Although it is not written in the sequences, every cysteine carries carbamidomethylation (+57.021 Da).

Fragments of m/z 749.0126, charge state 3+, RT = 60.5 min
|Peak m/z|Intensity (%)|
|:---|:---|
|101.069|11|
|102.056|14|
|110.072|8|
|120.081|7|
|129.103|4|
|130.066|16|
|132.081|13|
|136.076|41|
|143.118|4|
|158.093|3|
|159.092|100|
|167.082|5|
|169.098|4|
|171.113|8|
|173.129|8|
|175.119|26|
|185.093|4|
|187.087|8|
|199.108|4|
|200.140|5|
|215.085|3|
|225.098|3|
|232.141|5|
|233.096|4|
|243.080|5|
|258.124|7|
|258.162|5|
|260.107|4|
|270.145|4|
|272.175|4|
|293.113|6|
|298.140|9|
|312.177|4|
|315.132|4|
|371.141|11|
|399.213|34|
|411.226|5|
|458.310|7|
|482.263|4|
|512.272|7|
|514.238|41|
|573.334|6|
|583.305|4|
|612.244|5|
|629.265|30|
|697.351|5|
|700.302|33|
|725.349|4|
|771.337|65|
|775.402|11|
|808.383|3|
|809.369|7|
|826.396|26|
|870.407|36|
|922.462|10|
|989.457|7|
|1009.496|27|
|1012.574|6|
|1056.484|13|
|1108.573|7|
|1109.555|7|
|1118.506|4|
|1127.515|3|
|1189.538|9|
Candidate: TPAELANEYEAWVAAN[Deamidated]DSHR (very high, 99%)
Modified residues: deamidation on N16
Molecular formula: C97H141N27O35
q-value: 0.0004
Source protein: Multiple sugar transport system substrate-binding protein (HMPREF9195_01391, A0AA87NRL8)
Position in protein: 415-434
Observed mass: 2244.016 Da
Order not shown by the fragments: T1-P2, E4-L5
Fragment annotation:
immonium E 102.056
immonium H 110.072
immonium Y 136.076
y1-NH3 158.093
immonium W 159.092
int(PA) 169.098
a2 171.113
y1 175.119
b2 199.108
int(SH) 225.098
int(AW) 258.124
b3 270.145
int(EY) 293.113
int(PAE) 298.140
y2 312.177
y5++ 315.132
y3 399.213
int(PAEL) 411.226
int(PAELA) 482.263
b5 512.272
y4 514.238
b6 583.305
y5-NH3 612.244
y5 629.265
b7 697.351
y6 700.302
y7 771.337
b8-H2O 808.383
b8-NH3 809.369
b8 826.396
y8 870.407
b9 989.457
y9 1056.484
b10 1118.506
y10 1127.515
b11 1189.538

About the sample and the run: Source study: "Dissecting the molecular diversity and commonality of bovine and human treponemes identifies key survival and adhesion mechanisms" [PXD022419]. Conditions of this sample: material: cell pellet. The proteins were cleaved with trypsin. Instrument: Q Exactive.